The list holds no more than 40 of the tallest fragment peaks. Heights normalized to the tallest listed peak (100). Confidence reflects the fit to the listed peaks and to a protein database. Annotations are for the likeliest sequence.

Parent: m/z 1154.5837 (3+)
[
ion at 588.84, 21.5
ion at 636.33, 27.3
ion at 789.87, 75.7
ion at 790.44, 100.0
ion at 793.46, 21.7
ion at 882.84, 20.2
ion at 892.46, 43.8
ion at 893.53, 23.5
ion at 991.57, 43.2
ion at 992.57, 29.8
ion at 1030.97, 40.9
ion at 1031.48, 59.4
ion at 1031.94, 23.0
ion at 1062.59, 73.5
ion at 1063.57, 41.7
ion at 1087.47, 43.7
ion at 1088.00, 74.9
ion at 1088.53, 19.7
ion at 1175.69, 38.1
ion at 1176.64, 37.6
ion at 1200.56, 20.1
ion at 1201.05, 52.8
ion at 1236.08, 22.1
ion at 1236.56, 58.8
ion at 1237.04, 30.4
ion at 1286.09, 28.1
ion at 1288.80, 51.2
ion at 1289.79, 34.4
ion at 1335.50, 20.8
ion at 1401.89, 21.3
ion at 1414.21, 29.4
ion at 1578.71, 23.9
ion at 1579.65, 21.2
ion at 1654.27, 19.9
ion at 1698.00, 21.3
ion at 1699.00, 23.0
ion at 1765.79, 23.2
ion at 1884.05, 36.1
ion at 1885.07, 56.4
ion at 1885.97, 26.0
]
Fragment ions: 636.33 = b(3), 789.87 = b(12)^2, 793.46 = y(7), 882.84 = b(13)^2, 892.46 = y(8), 893.53 = y(8) isotope, 991.57 = y(9), 992.57 = y(9) isotope, 1030.97 = b(16)^2, 1062.59 = y(10), 1063.57 = y(10) isotope, 1088.00 = b(17)^2, 1175.69 = y(11), 1200.56 = b(19)^2, 1236.56 = b(20)^2, 1286.09 = b(21)^2, 1288.80 = y(12), 1289.79 = y(12) isotope, 1335.50 = b(22)^2 or y(25)^2, 1401.89 = y(13), 1414.21 = y(26)^2, 1578.71 = b(12), 1579.65 = b(12) isotope, 1698.00 = y(16), 1699.00 = y(16) isotope, 1884.05 = y(17)
Matches: {"[+304.2071]-SEDRPGDDAESDWPAQILLAVVETVSTTR": "90%"}
Modifications: a TMTpro tag on the N-terminus | Elemental formula: C142[13C]7H238N38[15N]2O54 | Explained intensity: 64% | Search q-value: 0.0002

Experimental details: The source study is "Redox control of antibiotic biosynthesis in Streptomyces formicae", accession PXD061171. The sample originates from Streptomyces formicae. The sample: material: whole-cell biomass; medium: SFM agar; time: 5 days growth. For digestion, trypsin was used. Instrument used: Orbitrap Eclipse. Fragmentation used: CID. Fragment masses are of low resolution, good to about 0.5 m/z.